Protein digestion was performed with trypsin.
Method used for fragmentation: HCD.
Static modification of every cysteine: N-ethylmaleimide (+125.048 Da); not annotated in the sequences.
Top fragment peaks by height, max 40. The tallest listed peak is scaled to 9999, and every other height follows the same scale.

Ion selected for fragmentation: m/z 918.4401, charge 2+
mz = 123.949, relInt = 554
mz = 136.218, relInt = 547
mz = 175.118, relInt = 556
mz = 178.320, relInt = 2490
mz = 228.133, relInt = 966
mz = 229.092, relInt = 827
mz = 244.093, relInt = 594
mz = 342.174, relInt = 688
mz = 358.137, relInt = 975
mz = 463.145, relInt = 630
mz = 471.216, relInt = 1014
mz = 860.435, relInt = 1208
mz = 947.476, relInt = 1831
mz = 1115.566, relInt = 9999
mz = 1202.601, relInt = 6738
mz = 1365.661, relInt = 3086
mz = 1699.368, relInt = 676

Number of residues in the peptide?
It has 17 residues.

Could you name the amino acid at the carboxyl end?
R = arginine.

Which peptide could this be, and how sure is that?
INNEYSPASGGETIEVR, probability 0.99

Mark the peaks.
175.12 [y1] | 228.13 [b2] | 229.09 [internal-NN] | 244.09 [internal-NE] | 342.17 [b3] | 471.22 [b4] | 860.44 [y8] | 947.48 [y9] | 1115.57 [y11] | 1202.60 [y12] | 1365.66 [y13]

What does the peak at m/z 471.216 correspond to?
Ion b4 is the peak at m/z 471.216: the first 4 residues (INNE), charge 1+.